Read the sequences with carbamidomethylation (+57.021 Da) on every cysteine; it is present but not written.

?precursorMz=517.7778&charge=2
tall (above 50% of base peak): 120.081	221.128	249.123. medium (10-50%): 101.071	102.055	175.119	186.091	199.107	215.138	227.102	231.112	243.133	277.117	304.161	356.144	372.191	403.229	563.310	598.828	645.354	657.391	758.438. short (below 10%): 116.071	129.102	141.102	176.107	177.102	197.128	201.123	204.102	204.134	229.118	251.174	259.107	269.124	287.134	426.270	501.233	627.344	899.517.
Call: EFLEIVER (high)
Formula: C47H75N11O15 | Theoretical neutral mass: 1033.5444 Da | Precursor mass error: -3.2 ppm | Cleavages seen: 5 of 7 | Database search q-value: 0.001 | Observed mass: 1033.541 Da | Stretches of unproven order: E1-F2, E4-I5
Labelled peaks:
* 102.06 = a1
* 120.08 = immonium F
* 175.12 = y1
* 201.12 = int. VE-CO
* 215.14 = int. LE-CO
* 229.12 = int. VE
* 243.13 = int. LE
* 249.12 = a2
* 259.11 = b2-H2O
* 277.12 = b2
* 287.13 = y2-NH3
* 304.16 = y2
* 372.19 = b3-H2O
* 403.23 = y3
* 501.23 = b4-H2O
* 627.34 = y5-H2O
* 645.35 = y5
* 758.44 = y6

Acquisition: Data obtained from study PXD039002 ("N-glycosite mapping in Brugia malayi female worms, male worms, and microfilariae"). The biological material was derived from Brugia malayi. The sample: material: microfilariae; time: microfilariae; treatment: PNGase F deglycosylation in 18O water; extract: total tryptic peptides (no enrichment). Digestion protease: trypsin. Acquisition details: instrument Q Exactive, fragmentation HCD.